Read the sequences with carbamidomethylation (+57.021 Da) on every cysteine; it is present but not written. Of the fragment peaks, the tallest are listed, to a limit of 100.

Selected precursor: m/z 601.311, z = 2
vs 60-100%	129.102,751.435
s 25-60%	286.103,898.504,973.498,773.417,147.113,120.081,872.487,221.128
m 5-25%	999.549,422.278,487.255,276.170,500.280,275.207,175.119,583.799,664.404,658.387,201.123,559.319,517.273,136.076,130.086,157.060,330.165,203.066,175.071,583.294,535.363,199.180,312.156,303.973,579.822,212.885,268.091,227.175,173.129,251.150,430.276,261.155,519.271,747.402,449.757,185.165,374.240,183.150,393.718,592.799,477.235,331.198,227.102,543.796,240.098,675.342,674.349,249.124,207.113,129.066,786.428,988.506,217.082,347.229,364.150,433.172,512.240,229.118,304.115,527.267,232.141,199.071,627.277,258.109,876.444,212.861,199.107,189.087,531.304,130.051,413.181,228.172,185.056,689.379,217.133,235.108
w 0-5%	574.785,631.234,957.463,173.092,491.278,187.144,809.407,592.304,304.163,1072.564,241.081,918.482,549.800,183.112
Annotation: 147.11: y1 +K | 275.21: y2 +K | 422.28: y3 +F | 535.36: y4 +I | 664.40: y5 +E | 751.44: y6 +S | 898.50: y7 +F | 449.76: y7++ | 999.55: y8 +T | 500.28: y8++ | 543.80: y9++ +S | 203.07: b2 +N[+0.9840]S | 304.12: b3 +T | 129.10: y1-H2O | 130.09: y1-NH3 | 491.28: y8-H2O++ | 185.06: b2-H2O | 286.10: b3-H2O | 433.17: b4-H2O | 175.07: a2 | 592.30: p-H2O++ | 592.80: p-NH3++ | 312.16: int SEI-H2O | 330.17: int SEI | 364.15: int FSE | 477.24: int FSEI | 120.08: imm(F)
Top hit: N[+0.9840]STFSEIFKK - firm
PTMs: deamidation on N1 | Molecular formula: C55H84N12O18 | Theoretical neutral mass: 1200.6027 Da | Share of listed intensity explained: 44% | Bonds covered: 9 of 9 | Source protein: Transketolase (TKT, P29401) | Species: Homo sapiens | Measured neutral mass: 1200.607 Da

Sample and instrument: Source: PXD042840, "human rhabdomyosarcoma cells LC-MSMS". The analysed material came from Homo sapiens. Sample details: strain: RD cell line; EV-A71 strain H; material: cells; medium: DMEM with 2% FBS; treatment: EV-A71 infection + vehicle (PBS); dose: MOI 0.01; time: 24 h. Proteins were cut into peptides with trypsin. Fragmentation was carried out by HCD, with Q Exactive HF as the instrument.